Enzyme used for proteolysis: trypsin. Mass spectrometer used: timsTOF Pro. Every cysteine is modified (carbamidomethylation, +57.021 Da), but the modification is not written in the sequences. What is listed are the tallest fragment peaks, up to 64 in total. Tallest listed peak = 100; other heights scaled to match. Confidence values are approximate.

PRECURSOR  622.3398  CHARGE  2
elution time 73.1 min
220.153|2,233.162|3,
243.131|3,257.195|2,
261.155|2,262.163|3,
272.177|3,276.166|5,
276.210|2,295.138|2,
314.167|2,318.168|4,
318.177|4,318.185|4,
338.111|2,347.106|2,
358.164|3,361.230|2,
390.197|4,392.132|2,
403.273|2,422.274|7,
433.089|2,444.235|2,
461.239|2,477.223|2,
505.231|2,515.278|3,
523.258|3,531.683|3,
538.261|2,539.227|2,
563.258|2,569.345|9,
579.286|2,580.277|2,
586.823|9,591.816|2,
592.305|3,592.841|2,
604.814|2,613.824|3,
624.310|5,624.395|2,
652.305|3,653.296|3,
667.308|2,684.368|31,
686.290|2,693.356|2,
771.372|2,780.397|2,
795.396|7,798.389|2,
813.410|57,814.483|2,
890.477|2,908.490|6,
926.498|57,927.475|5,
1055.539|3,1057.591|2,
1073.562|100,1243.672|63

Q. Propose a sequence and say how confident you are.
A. AVFLEDFFKK
Certainty: 0.99
Could also be: nothing close

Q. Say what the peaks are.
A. y8 at 1073.562, p at 1243.672, y7 at 926.498, y6 at 813.410, y5 at 684.368, y4 at 569.345, y9^2 at 586.823, y3 at 422.274, y6-H2O at 795.396, y7-H2O at 908.490, b3 at 318.185, p-NH3^2 at 613.824, int. LE at 243.131, y8-H2O at 1055.539, int. FLED at 505.231, y2-H2O at 257.195

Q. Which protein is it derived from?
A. Peptidase family M28 (SAMN05444388_103440, A0A1M5LFZ9), residues 71 to 80 (not unique: other genes encoding it, 1).

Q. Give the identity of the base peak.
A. Ion y8 is the peak at m/z 1073.562: the last 8 residues (FLEDFFKK), charge 1+.

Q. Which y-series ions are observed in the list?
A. y3, y4, y5, y6, y7, y8 and y9.